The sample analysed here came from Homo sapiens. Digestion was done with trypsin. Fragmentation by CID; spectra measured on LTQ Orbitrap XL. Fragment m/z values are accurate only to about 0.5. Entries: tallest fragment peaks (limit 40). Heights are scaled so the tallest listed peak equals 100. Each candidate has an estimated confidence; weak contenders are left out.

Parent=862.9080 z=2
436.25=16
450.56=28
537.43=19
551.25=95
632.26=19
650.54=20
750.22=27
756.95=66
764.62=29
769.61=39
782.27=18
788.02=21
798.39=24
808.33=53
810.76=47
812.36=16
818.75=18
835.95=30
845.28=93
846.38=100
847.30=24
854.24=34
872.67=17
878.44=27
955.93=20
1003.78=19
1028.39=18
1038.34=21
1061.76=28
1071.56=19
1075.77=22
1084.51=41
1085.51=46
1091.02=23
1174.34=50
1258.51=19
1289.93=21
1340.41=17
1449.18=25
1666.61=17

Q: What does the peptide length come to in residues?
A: Peptide length = 14 residues.

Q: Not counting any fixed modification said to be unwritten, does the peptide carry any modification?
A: Yes, record carbamidomethylation on C5, oxidation on M7 and propionamide on C12.

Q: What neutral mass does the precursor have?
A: 1723.801 Da, i.e. (m/z − 1.00728) × 2.

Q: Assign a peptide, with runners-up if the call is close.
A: LVVEC[+57.0215]VM[+15.9949]NNVTC[+71.0371]TR
Match confidence: strong, 85%

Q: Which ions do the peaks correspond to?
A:
m/z 551.25: y4+
m/z 756.95: y12++
m/z 1174.34: b10+
m/z 854.24: precursor-H2O++
m/z 764.62: y6+
m/z 878.44: y7+
m/z 650.54: y5+
m/z 1258.51: b11-NH3+
m/z 632.26: y5-H2O+